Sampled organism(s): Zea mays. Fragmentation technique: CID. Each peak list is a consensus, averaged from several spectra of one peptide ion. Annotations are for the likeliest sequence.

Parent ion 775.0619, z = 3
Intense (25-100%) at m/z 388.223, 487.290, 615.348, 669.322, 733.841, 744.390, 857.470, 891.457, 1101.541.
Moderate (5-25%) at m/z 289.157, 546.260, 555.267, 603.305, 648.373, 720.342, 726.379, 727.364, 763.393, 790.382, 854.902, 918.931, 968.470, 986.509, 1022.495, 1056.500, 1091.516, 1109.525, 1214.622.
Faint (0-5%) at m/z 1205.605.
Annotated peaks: y2 +NR = 289.16 | y3 +V = 388.22 | y4 +V = 487.29 | y5 +Q = 615.35 | y6 +E = 744.39 | y7 +I = 857.47 | y8 +E = 986.51 | y9 +D = 1101.54 | y10 +I = 1214.62 | b6 = 648.37 | b7 +D = 763.39 | b8 +Q = 891.46 | b9 +M = 1022.50 | b10 +S = 1109.53 | b10^2+ = 555.27 | b12^2+ +ID = 669.32 | b13^2+ +E = 733.84 | b14^2+ +I = 790.38 | b15^2+ +E = 854.90 | b16^2+ +Q = 918.93 | b17^2+ +V = 968.47 | y6-H2O = 726.38 | y6-NH3 = 727.36 | b10-H2O = 1091.52 | b10-H2O^2+ = 546.26
Candidate: VLANHIDQMSIDEIEQVVNR, very high, 99%
Calculated monoisotopic mass: 2322.1638 Da
Matched intensity: 95%
Bonds covered: 13 of 19
Order taken from the database: V1-I6, N19-R20